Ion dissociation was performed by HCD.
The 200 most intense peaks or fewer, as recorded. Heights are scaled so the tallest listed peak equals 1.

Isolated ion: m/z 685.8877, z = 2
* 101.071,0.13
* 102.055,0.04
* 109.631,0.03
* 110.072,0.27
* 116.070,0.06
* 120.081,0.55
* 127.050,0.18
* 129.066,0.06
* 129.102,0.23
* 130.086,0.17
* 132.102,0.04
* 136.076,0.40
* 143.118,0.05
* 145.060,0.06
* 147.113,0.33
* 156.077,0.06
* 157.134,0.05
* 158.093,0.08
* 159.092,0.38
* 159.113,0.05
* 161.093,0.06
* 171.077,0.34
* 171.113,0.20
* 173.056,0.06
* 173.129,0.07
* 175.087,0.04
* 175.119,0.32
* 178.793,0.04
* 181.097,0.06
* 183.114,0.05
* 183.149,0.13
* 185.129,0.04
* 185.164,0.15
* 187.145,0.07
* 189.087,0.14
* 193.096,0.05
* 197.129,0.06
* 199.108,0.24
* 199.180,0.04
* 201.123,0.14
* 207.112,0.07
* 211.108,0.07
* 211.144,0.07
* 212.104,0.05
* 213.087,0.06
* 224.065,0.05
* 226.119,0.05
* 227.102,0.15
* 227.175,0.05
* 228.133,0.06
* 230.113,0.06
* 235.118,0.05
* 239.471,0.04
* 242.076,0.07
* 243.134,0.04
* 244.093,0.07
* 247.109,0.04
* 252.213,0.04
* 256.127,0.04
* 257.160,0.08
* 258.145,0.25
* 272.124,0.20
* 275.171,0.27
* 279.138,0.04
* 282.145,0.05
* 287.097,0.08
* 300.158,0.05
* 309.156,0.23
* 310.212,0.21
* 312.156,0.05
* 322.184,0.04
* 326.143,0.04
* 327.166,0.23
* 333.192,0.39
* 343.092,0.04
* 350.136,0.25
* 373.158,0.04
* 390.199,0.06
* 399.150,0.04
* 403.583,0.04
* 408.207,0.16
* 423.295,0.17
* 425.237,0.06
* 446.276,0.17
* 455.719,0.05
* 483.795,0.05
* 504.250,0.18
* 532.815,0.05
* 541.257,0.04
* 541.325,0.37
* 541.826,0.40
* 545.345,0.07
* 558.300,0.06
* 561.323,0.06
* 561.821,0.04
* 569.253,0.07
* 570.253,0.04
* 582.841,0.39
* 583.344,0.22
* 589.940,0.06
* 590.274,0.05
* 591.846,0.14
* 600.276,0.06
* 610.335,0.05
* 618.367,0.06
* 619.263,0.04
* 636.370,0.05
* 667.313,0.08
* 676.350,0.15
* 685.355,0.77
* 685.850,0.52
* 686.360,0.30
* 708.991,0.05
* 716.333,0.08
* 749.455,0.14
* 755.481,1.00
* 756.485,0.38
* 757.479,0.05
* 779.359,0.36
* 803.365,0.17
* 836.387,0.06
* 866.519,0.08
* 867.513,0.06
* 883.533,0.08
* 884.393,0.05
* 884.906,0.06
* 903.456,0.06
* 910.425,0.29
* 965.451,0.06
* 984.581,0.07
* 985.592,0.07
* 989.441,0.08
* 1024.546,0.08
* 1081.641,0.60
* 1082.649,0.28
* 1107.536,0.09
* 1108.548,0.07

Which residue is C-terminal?
It is lysine (K).

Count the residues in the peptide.
Residue count: 12.

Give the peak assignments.
* 755.48 = y6
* 1081.64 = y9
* 541.83 = y9++ iso1
* 333.19 = y2
* 582.84 = y10-H2O++
* 159.09 = immonium W
* 756.49 = y6 iso1
* 541.33 = y9++
* 171.08 = b2-H2O
* 147.11 = y1
* 1082.65 = y9 iso1
* 327.17 = PTQ internal
* 309.16 = PTQ-H2O internal
* 129.10 = y1-H2O
* 583.34 = y10-H2O++ iso1
* 310.21 = PIV internal
* 272.12 = b3-H2O
* 130.09 = y1-NH3
* 446.28 = y3
* 423.30 = PIVI internal
* 189.09 = b2
* 591.85 = y10++
* 101.07 = immonium Q
* 866.52 = y7-NH3
* 883.53 = y7
* 984.58 = y8
* 545.35 = y4
* 985.59 = y8 iso1
* 161.09 = a2
* 636.37 = PTQPIV internal
* 300.16 = TPT internal
* 282.15 = TPT-H2O internal
* 532.82 = y9-NH3++
* 483.80 = y8-H2O++

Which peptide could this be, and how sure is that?
TSTPTQPIVIWK
Posterior probability: 99%